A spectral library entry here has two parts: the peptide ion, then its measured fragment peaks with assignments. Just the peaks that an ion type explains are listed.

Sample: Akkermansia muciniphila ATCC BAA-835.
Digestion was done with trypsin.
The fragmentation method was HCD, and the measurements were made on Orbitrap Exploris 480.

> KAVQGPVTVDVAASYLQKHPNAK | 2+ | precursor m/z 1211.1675
[410.240, 14] (b4-NH3) / [427.267, 13] (b4)
[429.246, 100] (y4) / [467.262, 10] (b5-NH3)
[484.288, 14] (b5) / [566.305, 38] (y5)
[680.412, 20] (b7) / [694.403, 15] (y6)
[781.457, 10] (b8) / [880.527, 18] (b9)
[988.040, 29] (b19-H2O^2) / [988.541, 41] (b19-NH3^2)
[995.550, 28] (b10) / [998.044, 13] (y19^2)
[1053.558, 12] (y20-NH3^2) / [1094.615, 17] (b11)
[1102.604, 10] (b21^2) / [1111.616, 13] (y21^2)
[1138.119, 13] (b22^2) / [1147.120, 22] (y22^2)
[1147.617, 35] (y22^2+i) / [1165.663, 10] (b12)
[1185.635, 11] (y10) / [1202.160, 23] (parent-H2O^2)
[1202.658, 73] (parent-NH3^2) / [1256.677, 14] (y11)
[1327.716, 21] (y12) / [1426.779, 19] (y13)
[1541.812, 18] (y14) / [1741.919, 10] (y16)
[1995.078, 11] (y19)
Estimated confidence: 0.99